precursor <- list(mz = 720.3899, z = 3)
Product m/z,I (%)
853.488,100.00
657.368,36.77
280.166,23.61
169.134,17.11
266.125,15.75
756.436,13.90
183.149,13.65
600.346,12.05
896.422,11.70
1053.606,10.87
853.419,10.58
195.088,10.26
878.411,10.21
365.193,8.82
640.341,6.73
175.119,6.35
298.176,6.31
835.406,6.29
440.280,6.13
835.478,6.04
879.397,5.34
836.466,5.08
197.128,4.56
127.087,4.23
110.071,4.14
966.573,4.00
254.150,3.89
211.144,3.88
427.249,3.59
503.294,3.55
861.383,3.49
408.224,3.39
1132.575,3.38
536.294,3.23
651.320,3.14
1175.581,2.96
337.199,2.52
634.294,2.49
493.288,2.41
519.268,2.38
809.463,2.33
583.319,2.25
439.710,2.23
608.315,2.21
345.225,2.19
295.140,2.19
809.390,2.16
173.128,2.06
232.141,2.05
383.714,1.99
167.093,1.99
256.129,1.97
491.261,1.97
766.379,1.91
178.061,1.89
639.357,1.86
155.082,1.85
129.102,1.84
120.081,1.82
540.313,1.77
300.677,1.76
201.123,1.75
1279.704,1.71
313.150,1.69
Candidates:
- GHAVK[Carbamyl]DTGSPISIPVGPGTLGR | probable
Chemical formula: C93H155N29O30 | Monoisotopic mass: 2158.1495 Da | Mass error: -0.7 ppm | Intensity explained: 88% | Protein's organism: Scylla paramamosain | Order not fixed by the main ion series: G1-H2, T7-G8, P10-I11, G18-T19
Marked peaks:
110.071	immonium H
127.087	internal GP-CO
155.082	internal GP
167.093	a2
169.134	internal PV-CO
173.128	internal IS-CO
175.119	y1
183.149	internal PI-CO
195.088	b2
197.128	internal PV
201.123	internal IS
211.144	internal PI
232.141	y2
254.150	internal PVG
256.129	internal PGT
266.125	b3
280.166	internal SPI-H2O
298.176	internal SPI
300.677	y6(2+)
313.150	internal GPGT
337.199	a4
345.225	y3
365.193	b4
408.224	internal PVGPG
427.249	y9(2+)
439.710	b9-H2O(2+)
503.294	y5
519.268	b5-NH3
536.294	b5
583.319	y6-NH3
600.346	y6
634.294	b6-NH3
639.357	y7-H2O
640.341	y7-NH3
651.320	b6
657.368	y7
756.436	y8
809.390	b8
835.478	y9-H2O
836.466	y9-NH3
853.488	y9
878.411	b9-H2O
879.397	b9-NH3
896.422	b9
966.573	y10
1053.606	y11
1175.581	b12-H2O

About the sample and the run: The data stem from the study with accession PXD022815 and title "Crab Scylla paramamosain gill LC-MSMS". Species: Scylla paramamosain. The digesting enzyme was trypsin. The measurements used Orbitrap Fusion Lumos as the mass spectrometer and HCD for fragmentation.